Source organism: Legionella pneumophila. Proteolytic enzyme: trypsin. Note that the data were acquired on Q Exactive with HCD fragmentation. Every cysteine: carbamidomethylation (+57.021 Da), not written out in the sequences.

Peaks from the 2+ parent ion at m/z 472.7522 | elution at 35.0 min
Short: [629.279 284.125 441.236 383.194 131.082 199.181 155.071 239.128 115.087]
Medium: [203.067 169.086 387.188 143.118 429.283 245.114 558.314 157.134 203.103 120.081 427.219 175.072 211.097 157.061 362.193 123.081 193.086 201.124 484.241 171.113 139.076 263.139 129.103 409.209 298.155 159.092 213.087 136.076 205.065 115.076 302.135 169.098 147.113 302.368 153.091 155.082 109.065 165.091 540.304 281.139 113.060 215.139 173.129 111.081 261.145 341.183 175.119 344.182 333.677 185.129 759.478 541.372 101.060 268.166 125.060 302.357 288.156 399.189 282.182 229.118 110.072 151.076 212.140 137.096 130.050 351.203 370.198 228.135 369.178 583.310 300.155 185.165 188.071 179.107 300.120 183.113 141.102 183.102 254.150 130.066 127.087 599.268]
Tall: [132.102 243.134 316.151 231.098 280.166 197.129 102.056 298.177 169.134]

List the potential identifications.
SDLAPVTEL
Est. probability: 99%

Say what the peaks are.
imm(E) = 102.056; y1 = 132.102; a2 = 175.072; b2 = 203.067; y2-H2O = 243.134; y2 = 261.145; int(APV) = 268.166; int(PVT-H2O) = 280.166; int(LAP) = 282.182; a3 = 288.156; int(PVT) = 298.177; int(DLA) = 300.155; b3 = 316.151; y3-H2O = 344.182; y3 = 362.193; b4-H2O = 369.178; b4 = 387.188; int(PVTE) = 427.219; b5 = 484.241; y5-H2O = 540.304; y5 = 558.314; b6 = 583.310

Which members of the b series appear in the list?
b2, b3, b4, b5 and b6.

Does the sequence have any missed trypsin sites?
No site was missed.

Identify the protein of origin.
Novel lipoprotein homolog (nlpD, Q9S4T2), residues 25 to 33; number of other genes with the same peptide: 4.

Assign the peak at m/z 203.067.
m/z 203.067 is labelled b2, which refers to the first 2 residues (SD), charge 1+.